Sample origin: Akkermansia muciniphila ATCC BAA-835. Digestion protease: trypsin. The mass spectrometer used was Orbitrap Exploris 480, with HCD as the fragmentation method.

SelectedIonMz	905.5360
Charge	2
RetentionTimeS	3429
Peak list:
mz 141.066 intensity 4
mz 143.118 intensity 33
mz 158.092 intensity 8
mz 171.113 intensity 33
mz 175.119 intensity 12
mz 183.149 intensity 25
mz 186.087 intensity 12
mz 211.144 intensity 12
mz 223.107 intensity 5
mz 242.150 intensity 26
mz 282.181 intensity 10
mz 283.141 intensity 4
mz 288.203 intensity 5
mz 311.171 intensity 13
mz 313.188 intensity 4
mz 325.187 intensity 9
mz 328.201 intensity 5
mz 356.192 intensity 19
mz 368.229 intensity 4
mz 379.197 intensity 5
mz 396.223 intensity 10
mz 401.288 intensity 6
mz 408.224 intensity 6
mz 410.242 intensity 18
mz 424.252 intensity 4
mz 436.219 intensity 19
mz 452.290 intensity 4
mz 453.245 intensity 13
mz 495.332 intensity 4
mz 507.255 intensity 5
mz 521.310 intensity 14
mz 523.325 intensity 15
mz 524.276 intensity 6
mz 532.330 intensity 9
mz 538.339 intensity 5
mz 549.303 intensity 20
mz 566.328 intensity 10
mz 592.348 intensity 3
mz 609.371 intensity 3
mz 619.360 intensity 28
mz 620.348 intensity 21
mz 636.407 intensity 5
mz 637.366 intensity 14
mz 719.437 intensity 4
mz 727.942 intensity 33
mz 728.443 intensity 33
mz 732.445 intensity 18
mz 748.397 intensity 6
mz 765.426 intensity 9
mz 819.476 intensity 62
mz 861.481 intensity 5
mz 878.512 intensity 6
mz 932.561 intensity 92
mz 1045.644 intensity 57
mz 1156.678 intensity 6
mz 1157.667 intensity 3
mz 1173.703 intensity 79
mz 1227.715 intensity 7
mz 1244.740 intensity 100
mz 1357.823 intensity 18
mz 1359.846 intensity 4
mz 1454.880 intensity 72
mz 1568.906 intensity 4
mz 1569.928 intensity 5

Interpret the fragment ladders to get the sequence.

For precursor m/z 905.5360 and charge 2+: neutral mass 1809.057 Da.

The y-ion series, read from the C-terminus, with a start of 19.018 (water plus a proton):
y1 175.119: +156.101 = R
y2 288.203: +113.084 = L/I
y3 401.288: +113.085 = L/I
y4 532.330: +131.042 = M
y5 619.360: +87.030 = S
y6 732.445: +113.085 = L/I
y7 819.476: +87.031 = S
y8 932.561: +113.085 = L/I
y9 1045.644: +113.083 = L/I
y10 1173.703: +128.059 = Q
y11 1244.740: +71.037 = A
y12 1357.823: +113.083 = L/I
y13 1454.880: +97.057 = P
The gap from the last y ion to the whole peptide (MH+) is 355.18, which corresponds to a stretch of undetermined residues

b ladder, starting at 1.007 for a proton, read from the N-terminus:
b2 171.113: +170.106 = maybe A + V, or G + L/I; order not shown
b3 242.150: +71.037 = A
b4 356.192: +114.042 = N
b5 453.245: +97.053 = P
b6 566.328: +113.083 = L/I
b7 637.366: +71.038 = A
b8 765.426: +128.060 = Q
b9 878.512: +113.086 = L/I

Sequence with mass gaps: [170.106]ANPLAQLLSLSMLLR. Any L could be I.

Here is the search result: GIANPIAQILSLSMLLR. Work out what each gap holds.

170.106: GI, 170.106 by calculation
Its calculated mass is 1809.055 Da, and the precursor gives 1809.057.

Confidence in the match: 0.99
Peak identities: a2 at 143.118; y1-NH3 at 158.092; b2 at 171.113; y1 at 175.119; PI-CO internal at 183.149; AN internal at 186.087; PI internal at 211.144; b3 at 242.150; PIA internal at 282.181; ANP internal at 283.141; y2 at 288.203; IAQ internal at 313.188; NPI internal at 325.187; a4 at 328.201; b4 at 356.192; IANP internal at 396.223; y3 at 401.288; PIAQ internal at 410.242; b5-NH3 at 436.219; b5 at 453.245; y9++ at 523.325; y4 at 532.330; a6 at 538.339; b6-NH3 at 549.303; b6 at 566.328; a7 at 609.371; y5 at 619.360; PIAQIL internal at 636.407; b7 at 637.366; y13++ at 727.942; y13++ isotope at 728.443; y6 at 732.445; b8-NH3 at 748.397; b8 at 765.426; y7 at 819.476; b9-NH3 at 861.481; b9 at 878.512; y8 at 932.561; y9 at 1045.644; y10-NH3 at 1156.678; y10 at 1173.703; y11-NH3 at 1227.715; y11 at 1244.740; y12 at 1357.823; y13 at 1454.880